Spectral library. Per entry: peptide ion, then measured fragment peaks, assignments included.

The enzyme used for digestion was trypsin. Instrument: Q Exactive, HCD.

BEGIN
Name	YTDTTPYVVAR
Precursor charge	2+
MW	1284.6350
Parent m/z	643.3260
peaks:
96.818:132
101.071:165
102.055:85
120.081:176
127.087:71
129.102:438
130.086:69
136.076:780 "immonium Y"
143.118:81
147.113:172
155.081:86
169.133:86
173.092:98
175.119:324 "y1"
177.102:133
185.091:88
192.102:303
200.140:81
201.123:170
204.134:76
216.098:83
217.081:76 "internal-TD"
217.137:108
229.117:121
230.116:83
237.123:480 "a2"
242.150:68
246.156:72 "y2"
247.108:90 "b2-H2O"
261.156:83
265.118:272 "b2"
300.119:117
301.118:68
315.133:84
345.223:86 "y3"
362.133:70 "b3-H2O"
380.144:74 "b3"
401.209:71
442.242:97
481.190:69 "b4"
537.291:120
555.327:80
564.226:79 "b5-H2O"
596.330:71
614.362:133
624.345:137
625.339:103
625.755:151
684.356:189
697.374:129
698.367:174
704.409:1000 "y6"
713.393:144
789.409:118
797.440:97
805.460:204 "y7"
806.421:392
839.403:71
899.448:91
906.505:191 "y8"
1002.503:71
1021.530:451 "y9"
1055.543:96
1122.586:83 "y10"
END
Certainty: high

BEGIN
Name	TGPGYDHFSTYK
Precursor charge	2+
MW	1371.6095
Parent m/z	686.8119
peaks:
101.072:23
120.081:36 "immonium F"
127.087:32 "internal-GP-CO"
129.102:132 "y1-H2O"
130.086:74 "y1-NH3"
131.082:46 "a2"
136.076:77 "immonium Y"
147.113:179 "y1"
155.081:58 "internal-GP"
159.076:71 "b2"
172.109:21
175.119:41
187.144:24
199.109:21
215.140:19
227.104:19
238.120:21 "b3-H2O"
256.129:25 "b3"
295.140:23 "b4-H2O"
310.176:105 "y2"
313.151:40 "b4"
318.145:27 "internal-PGY"
355.161:32
411.225:46 "y3"
433.172:74 "internal-PGYD"
448.219:29 "a5"
458.204:25 "b5-H2O"
476.215:27 "b5"
497.212:25
498.255:86 "y4"
500.748:49
531.242:20
559.251:65 "y9^2"
570.231:28 "internal-PGYDH"
589.766:18
598.771:84 "y10-H2O^2"
607.777:1000 "y10^2"
618.770:23
627.284:27 "y11-H2O^2"
635.373:22
636.287:372 "y11^2"
645.319:78 "y5"
668.801:28
669.304:38
677.805:148 "precursor-H2O^2"
717.302:20 "internal-PGYDHF"
728.298:24 "b7"
782.382:127 "y6"
788.374:21
806.345:65
875.370:37 "b8"
897.408:138 "y7"
905.379:23
907.390:42
962.399:20 "b9"
1000.487:24
1045.436:40 "b10-H2O"
1060.473:85 "y8"
1063.446:32 "b10"
1068.428:29
1117.495:129 "y9"
1208.502:27 "b11-H2O"
1214.546:52 "y10"
1226.512:35 "b11"
END
Certainty: high

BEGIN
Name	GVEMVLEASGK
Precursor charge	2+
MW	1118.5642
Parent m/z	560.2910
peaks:
84.045:91 "immonium E-H2O"
84.081:80 "immonium K-NH3"
86.097:532 "immonium L/I"
96.821:120
101.072:84
102.055:161 "immonium E"
120.081:896
129.102:1000 "a2"
131.081:133 "internal-AS-CO"
136.076:83
147.112:113 "y1"
157.097:547 "b2"
157.133:74
159.077:113 "internal-AS"
165.102:92
169.060:94
175.119:159
185.128:81
186.087:399
204.133:81 "y2"
212.103:207
233.095:70
233.165:128
247.144:85
256.092:80
261.157:110
266.112:74
268.165:85
276.134:261
283.140:79
285.156:120
286.138:263 "b3"
291.166:137 "y3"
302.150:148
306.145:76
323.170:80
327.129:72
341.181:96
358.208:444
362.203:217 "y4"
387.240:168
414.235:174
417.179:86 "b4"
465.737:91
472.251:91
473.236:215 "y5-H2O"
491.247:266 "y5"
542.256:72
542.751:129
572.303:146
604.329:520 "y6"
633.341:100
685.389:311 "y7-H2O"
703.399:353 "y7"
765.377:103
796.421:128
813.446:90
834.437:259 "y8"
835.426:154
836.422:219
859.419:91
907.456:94
930.463:126
963.481:262 "y9"
END
Certainty: high

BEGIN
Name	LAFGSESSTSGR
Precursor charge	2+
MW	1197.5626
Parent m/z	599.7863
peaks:
84.081:67
86.097:390 "immonium L/I"
96.818:100
101.071:95
110.072:1000
120.081:433 "immonium F"
129.102:135
130.065:83
130.086:62
147.113:100
157.134:226 "a2"
159.091:64
175.118:84 "y1"
185.128:253 "b2"
193.096:95
205.096:93
207.088:108
214.155:190
216.101:145
218.150:116
232.140:652 "y2"
235.081:89
242.150:130
252.109:616
253.092:62
255.144:85
288.134:128
299.102:57
316.128:184
321.128:99
339.141:206
396.676:84 "y8-H2O^2"
407.205:61
424.227:88
434.212:234
435.206:71
442.763:418
452.225:211
471.728:94
498.277:72
498.722:171 "y10-H2O^2"
506.755:99
507.252:160 "y5"
507.728:195 "y10^2"
589.797:79
590.294:129
590.796:160
594.284:284 "y6"
667.372:65
723.331:126 "y7"
745.383:751
810.355:193 "y8"
830.412:77
855.513:62
858.457:60
867.377:466 "y9"
884.518:484
945.496:244
954.583:83
955.593:132
965.468:64
1014.445:309 "y10"
1059.541:212
1085.478:71 "y11"
END
Certainty: high

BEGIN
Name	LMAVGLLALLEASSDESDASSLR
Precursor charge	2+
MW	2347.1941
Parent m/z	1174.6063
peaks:
162.963:53
175.119:117 "y1"
200.139:65
228.134:88 "internal-AVG"
245.131:104 "b2"
284.196:57 "internal-GLL"
316.168:198 "b3"
341.218:59 "internal-AVGL"
355.232:79 "internal-GLLA"
375.234:133 "y3"
387.244:57 "a4"
415.237:56 "b4"
454.301:123
462.266:143 "y4"
468.316:100
472.257:120 "b5"
486.274:121
525.337:79
533.303:285 "y5"
540.321:92
557.352:98
567.389:118
581.402:74
585.342:274 "b6"
599.360:129
638.427:151
648.330:87 "y6"
653.407:73
656.379:215
670.400:149
698.425:211 "b7"
712.442:65
724.442:62
735.361:163 "y7"
741.469:75 "a8"
751.512:147
769.463:487 "b8"
783.480:117
811.512:58
864.399:207 "y8"
864.561:57
882.547:372 "b9"
898.504:53
978.457:55
979.432:249 "y9"
995.636:123 "b10"
1011.598:65
1066.461:428 "y10"
1124.675:76 "b11"
1153.493:792 "y11"
1207.675:93
1224.531:794 "y12"
1335.563:142 "y13-H2O"
1353.574:1000 "y13"
1385.756:68
1411.745:77
1466.657:895 "y14"
1484.824:65
1562.736:55
1579.742:569 "y15"
1650.780:578 "y16"
1751.975:71
1763.861:296 "y17"
1933.977:156 "y19"
END
Certainty: high

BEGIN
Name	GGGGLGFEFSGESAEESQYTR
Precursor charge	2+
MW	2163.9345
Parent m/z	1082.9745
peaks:
159.308:58
159.419:48
175.119:111 "y1"
229.091:50 "b4"
263.137:44
276.167:66 "y2"
297.153:35
314.181:142 "a5"
342.176:64 "b5"
371.201:69 "a6"
399.198:62 "b6"
420.219:52
439.228:81 "y3"
444.223:45
478.173:42
518.272:107 "a7"
528.256:146 "b7-H2O"
546.266:46 "b7"
567.288:53 "y4"
583.333:35
634.854:43
647.317:45 "a8"
654.319:139 "y5"
655.313:43
657.295:119 "b8-H2O"
675.309:75 "b8"
728.401:45
730.355:51
734.342:75
749.367:41
750.387:49
783.360:140 "y6"
784.351:36
789.423:74
794.373:41
804.368:63 "b9-H2O"
822.378:66 "b9"
833.410:81
834.394:44
891.401:51 "b10-H2O"
908.943:89
909.406:43 "b10"
912.403:130 "y7"
983.438:105 "y8"
1033.499:37
1053.480:47
1065.451:40
1070.471:236 "y9"
1073.491:64
1073.974:123 "precursor-H2O^2"
1134.539:40
1199.517:83 "y10"
1256.540:303 "y11"
1343.568:393 "y12"
1345.548:40
1349.714:48
1378.623:43
1433.758:1000
1490.635:347 "y13"
1543.803:35
1601.651:44
1619.681:265 "y14"
1766.746:77 "y15"
1823.771:145 "y16"
END
Certainty: high